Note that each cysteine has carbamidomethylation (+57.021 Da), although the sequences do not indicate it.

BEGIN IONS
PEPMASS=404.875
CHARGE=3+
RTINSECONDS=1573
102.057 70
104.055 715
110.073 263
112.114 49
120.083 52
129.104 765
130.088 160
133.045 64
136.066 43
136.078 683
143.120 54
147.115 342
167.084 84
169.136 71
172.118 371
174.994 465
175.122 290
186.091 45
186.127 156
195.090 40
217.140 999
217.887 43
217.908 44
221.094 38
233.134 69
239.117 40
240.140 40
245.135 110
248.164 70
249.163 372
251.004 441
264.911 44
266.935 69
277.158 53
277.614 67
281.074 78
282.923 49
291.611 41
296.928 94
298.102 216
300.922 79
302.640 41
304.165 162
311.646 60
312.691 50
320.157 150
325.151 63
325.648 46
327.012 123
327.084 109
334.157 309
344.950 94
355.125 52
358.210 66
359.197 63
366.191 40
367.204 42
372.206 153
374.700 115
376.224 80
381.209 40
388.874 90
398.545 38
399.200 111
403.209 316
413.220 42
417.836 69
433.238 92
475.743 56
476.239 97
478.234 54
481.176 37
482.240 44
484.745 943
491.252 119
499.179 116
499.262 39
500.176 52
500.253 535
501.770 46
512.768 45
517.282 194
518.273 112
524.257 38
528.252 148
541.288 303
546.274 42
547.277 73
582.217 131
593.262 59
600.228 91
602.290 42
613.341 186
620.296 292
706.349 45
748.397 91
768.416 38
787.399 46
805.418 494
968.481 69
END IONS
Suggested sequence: MLYGKEDQTK, probability 99%
Chemical formula: C52H85N13O18S; Calculated mass: 1211.5856 Da; Explained intensity: 52%; Cleavages seen: 9 of 9; Measured neutral mass: 1211.603 Da; Order taken from the database: none
Annotation: 217.14 -> a2; 484.75 -> y8++; 129.10 -> y1-H2O; 104.06 -> M immonium; 136.08 -> Y immonium; 805.42 -> y7; 249.16 -> LY-CO internal; 147.12 -> y1; 403.21 -> y7++; 541.29 -> y9++; 620.30 -> y5; 130.09 -> y1-NH3; 186.13 -> GK internal; 491.25 -> y4; 374.70 -> y6++; 399.20 -> prec-NH3+++; 245.14 -> b2; 748.40 -> y6; 376.22 -> y3; 248.16 -> y2; 102.06 -> E immonium; 968.48 -> y8; 358.21 -> y3-H2O; 359.20 -> y3-NH3; 475.74 -> y8-H2O++; 478.23 -> YGKE internal; 277.16 -> LY internal; 787.40 -> y7-H2O; 602.29 -> y5-H2O; 366.19 -> y6-NH3++; 221.09 -> YG internal

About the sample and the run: Experimental condition: material: bacterial cells; medium: meat simulation medium; time: exponential growth phase. The digesting enzyme was trypsin. Spectra were recorded on Q Exactive HF-X using HCD fragmentation.